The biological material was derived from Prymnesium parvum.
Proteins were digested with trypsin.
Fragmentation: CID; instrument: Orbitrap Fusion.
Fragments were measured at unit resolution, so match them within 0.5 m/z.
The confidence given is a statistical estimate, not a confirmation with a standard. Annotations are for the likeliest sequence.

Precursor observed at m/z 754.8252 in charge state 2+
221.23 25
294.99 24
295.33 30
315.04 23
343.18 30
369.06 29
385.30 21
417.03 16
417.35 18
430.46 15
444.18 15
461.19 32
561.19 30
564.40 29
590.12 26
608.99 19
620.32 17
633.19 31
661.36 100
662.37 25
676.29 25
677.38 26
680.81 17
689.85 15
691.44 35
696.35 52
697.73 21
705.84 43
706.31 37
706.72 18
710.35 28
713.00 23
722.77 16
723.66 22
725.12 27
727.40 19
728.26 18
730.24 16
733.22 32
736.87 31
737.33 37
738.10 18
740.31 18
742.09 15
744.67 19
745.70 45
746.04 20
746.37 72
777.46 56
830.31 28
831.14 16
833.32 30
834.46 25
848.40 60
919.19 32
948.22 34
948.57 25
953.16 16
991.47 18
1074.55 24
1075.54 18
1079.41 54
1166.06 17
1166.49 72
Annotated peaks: y5 = 461.19, y6 +E = 590.12, y7 +A = 661.36, y9 +TA = 833.32, y9 2+ = 417.35, y10 +D = 948.22, y11 +M = 1079.41, y12 +S = 1166.49, y13 2+ +V = 633.19, b4 = 343.18, b6 +SM = 561.19, b7 +D = 676.29, b8 +T = 777.46, b9 +A = 848.40, b10 +A = 919.19, y5-NH3 = 444.18, b9-H2O = 830.31, a4 or y4-NH3 = 315.04, precursor-H2O 2+ = 745.70, y7 M+1 = 662.37, b9-H2O M+1 = 831.14
Top hit: GADVSMDTAAEEGGAK
Assignment confidence: 99%
Runners-up: none found
Modified residues: none
Molecular formula: C59H97N17O27S
Mass error: -6.8 ppm
Share of listed intensity explained: 42%
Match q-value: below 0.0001
Protein: Mitochondrial mRNA-processing protein COX24 C-terminal domain-containing protein (AB1Y20_014458, A0AB34IDS4)
Taxon: Prymnesium parvum
Precursor neutral mass: 1507.636 Da
Stretches of unproven order: G1-D3, E12-K16